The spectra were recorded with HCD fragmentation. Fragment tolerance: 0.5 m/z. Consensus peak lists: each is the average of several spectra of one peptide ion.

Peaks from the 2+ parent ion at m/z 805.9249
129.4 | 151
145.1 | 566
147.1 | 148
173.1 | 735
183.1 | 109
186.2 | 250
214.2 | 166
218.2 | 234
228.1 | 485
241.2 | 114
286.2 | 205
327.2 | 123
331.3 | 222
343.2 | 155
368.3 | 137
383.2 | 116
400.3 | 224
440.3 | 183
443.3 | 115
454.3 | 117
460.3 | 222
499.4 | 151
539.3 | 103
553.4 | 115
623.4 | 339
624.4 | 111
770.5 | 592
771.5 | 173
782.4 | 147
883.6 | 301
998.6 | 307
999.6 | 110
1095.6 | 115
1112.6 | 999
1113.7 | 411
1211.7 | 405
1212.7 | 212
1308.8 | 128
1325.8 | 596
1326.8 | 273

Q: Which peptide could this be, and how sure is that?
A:
1. TAINVNDIFYEIAK	almost certain

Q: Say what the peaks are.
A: 145.1 (a2), 147.1 (y1), 173.1 (b2), 218.2 (y2), 286.2 (b3), 331.3 (y3), 383.2 (b4-NH3), 400.3 (b4), 443.3 (y4-NH3), 460.3 (y4), 499.4 (b5), 623.4 (y5), 624.4 (y5 13C), 770.5 (y6), 771.5 (y6 13C), 883.6 (y7), 998.6 (y8), 999.6 (y8 13C), 1095.6 (y9-NH3), 1112.6 (y9), 1113.7 (y9 13C), 1211.7 (y10), 1212.7 (y10 13C), 1308.8 (y11-NH3), 1325.8 (y11), 1326.8 (y11 13C)

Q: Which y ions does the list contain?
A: y1, y2, y3, y4, y5, y6, y7, y8, y9, y10 and y11.

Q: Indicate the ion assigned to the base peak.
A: You are looking at y9 at m/z 1112.6, which corresponds to the last 9 residues (NDIFYEIAK), charge 1+.

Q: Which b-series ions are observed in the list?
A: b2, b3, b4 and b5.